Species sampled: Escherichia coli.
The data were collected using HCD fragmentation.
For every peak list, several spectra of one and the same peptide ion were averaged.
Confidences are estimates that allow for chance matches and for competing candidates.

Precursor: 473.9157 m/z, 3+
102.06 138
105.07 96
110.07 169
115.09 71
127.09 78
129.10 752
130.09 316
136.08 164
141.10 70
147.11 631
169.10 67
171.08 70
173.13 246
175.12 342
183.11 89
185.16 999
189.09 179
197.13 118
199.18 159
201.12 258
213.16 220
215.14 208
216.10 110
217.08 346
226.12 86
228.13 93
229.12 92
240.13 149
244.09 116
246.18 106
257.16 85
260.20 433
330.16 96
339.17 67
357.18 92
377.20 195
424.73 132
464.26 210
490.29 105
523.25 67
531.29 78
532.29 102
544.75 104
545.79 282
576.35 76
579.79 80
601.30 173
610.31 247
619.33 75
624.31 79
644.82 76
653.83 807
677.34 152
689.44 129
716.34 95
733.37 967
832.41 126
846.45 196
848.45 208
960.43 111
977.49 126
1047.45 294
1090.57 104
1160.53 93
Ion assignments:
147.11: y1
260.20: y2
490.29: y4
848.45: y7
424.73: y7^2+
977.49: y8
1090.57: y9
545.79: y9^2+
610.31: y10^2+
653.83: y11^2+
201.12: b2
330.16: b3
1160.53: b10
129.10: y1-H2O
130.09: y1-NH3
601.30: y10-H2O^2+
644.82: y11-H2O^2+
183.11: b2-H2O
173.13: a2
102.06: immonium E
Putative IDs:
#1 ISELEN(deam)RSTEIK (99%)
Elemental formula: C59H102N16O24 | Matched intensity: 42% | Backbone bonds with an ion: 8 of 11 | From protein: Ubiquinone biosynthesis accessory factor UbiK (ubiK, Q46868) | Stretches of unproven order: N6-S8, T9-E10